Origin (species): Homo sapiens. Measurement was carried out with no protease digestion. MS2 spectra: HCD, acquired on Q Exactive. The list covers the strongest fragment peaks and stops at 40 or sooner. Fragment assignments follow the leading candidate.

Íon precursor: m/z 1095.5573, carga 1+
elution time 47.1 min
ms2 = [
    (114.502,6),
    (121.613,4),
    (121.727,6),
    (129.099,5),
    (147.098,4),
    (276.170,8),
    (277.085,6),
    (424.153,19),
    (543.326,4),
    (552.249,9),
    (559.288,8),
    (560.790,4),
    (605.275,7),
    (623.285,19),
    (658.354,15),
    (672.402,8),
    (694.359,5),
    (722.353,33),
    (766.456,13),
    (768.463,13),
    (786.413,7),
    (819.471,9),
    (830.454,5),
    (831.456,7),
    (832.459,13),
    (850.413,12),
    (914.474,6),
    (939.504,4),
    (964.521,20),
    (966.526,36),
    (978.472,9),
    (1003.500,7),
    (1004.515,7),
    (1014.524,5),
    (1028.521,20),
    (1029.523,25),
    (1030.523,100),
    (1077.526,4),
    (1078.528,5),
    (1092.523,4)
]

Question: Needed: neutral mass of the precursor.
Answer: Result 1094.550 Da; calc: (m/z − 1.00728) × 1.

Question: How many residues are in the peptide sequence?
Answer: Peptide length = 9 residues.

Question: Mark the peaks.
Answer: [(672.402, "y6"), (819.471, "y7"), (277.085, "b2"), (424.153, "b3"), (552.249, "b4"), (623.285, "b5"), (722.353, "b6"), (850.413, "b7"), (978.472, "b8"), (559.288, "b5-CH4SO"), (605.275, "b5-H2O"), (658.354, "b6-CH4SO"), (786.413, "b7-CH4SO"), (914.474, "b8-CH4SO"), (694.359, "a6"), (1078.528, "p-NH3")]

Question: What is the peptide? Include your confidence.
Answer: M[+15.9949]EFKAVQQV 90%

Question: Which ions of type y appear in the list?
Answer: y6 and y7.

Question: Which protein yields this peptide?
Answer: Proteasome maturation protein (POMP, Q9Y244), residues 81 to 89.